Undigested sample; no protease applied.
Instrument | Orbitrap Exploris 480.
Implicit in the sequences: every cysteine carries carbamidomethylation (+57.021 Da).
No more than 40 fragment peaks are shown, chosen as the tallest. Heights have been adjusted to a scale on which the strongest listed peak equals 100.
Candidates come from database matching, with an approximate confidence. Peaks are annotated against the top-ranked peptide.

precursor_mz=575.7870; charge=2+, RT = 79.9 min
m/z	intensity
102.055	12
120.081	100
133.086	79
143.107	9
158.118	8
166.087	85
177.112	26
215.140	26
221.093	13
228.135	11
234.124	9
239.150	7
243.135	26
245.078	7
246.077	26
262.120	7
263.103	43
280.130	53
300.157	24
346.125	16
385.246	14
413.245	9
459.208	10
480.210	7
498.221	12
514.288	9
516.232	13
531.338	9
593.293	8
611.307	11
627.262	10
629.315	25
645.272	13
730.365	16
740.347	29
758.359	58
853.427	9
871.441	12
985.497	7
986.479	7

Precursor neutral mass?
1149.559 Da = 2 × (m/z − 1.00728).

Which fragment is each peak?
166.087 -> y(1) | 280.130 -> y(2) | 243.135 -> b(2) | 300.157 -> b(3) | 413.245 -> b(4) | 514.288 -> b(5) | 629.315 -> b(6) | 758.359 -> b(7) | 871.441 -> b(8) | 985.497 -> b(9) | 262.120 -> y(2)-H2O | 263.103 -> y(2)-NH3 | 611.307 -> b(6)-H2O | 740.347 -> b(7)-H2O | 853.427 -> b(8)-H2O | 215.140 -> a(2) | 385.246 -> a(4) | 730.365 -> a(7) | 228.135 -> internal IN | 245.078 -> internal DE | 346.125 -> internal TDE | 459.208 -> internal LTDE | 102.055 -> imm(E) | 120.081 -> imm(F)

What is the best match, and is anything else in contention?
LEGLTDEINF
Probability correct: 0.99

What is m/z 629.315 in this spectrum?
The annotation at m/z 629.315 is b(6), which stands for the first 6 residues (LEGLTD), charge 1+.

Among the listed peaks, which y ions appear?
y1 and y2.